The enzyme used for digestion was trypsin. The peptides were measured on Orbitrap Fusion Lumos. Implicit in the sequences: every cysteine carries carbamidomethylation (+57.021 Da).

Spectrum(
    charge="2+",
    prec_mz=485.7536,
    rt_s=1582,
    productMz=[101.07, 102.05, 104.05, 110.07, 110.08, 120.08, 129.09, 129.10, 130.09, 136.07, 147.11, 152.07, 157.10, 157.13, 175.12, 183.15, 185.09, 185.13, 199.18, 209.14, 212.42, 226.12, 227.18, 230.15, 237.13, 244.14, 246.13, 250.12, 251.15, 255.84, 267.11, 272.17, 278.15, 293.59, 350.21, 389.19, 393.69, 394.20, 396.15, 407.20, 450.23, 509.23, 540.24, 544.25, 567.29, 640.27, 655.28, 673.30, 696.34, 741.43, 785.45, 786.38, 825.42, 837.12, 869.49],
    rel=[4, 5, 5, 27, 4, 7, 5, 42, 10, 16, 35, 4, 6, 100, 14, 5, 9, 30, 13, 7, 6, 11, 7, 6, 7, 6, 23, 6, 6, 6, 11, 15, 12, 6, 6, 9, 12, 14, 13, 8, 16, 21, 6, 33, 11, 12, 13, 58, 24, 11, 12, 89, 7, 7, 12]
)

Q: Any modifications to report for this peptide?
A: No, none.

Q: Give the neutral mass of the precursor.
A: Subtract 1.00728 from the m/z and multiply the result by 2: 969.493 Da.

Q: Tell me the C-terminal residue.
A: Lysine (K)

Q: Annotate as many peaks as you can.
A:
  147.11 y1
  278.15 y2
  407.20 y3
  544.25 y4
  673.30 y5
  786.38 y6
  393.69 y6++
  450.23 y7++
  185.13 b2
  129.10 y1-H2O
  130.09 y1-NH3
  389.19 y3-H2O
  655.28 y5-H2O
  157.13 a2
  199.18 LI-CO internal
  227.18 LI internal
  267.11 EH internal
  396.15 EHE internal
  509.23 IEHE internal
  102.05 E immonium
  104.05 M immonium
  110.07 H immonium

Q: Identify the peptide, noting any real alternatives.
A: ALIEHEMK
Estimated confidence: 0.99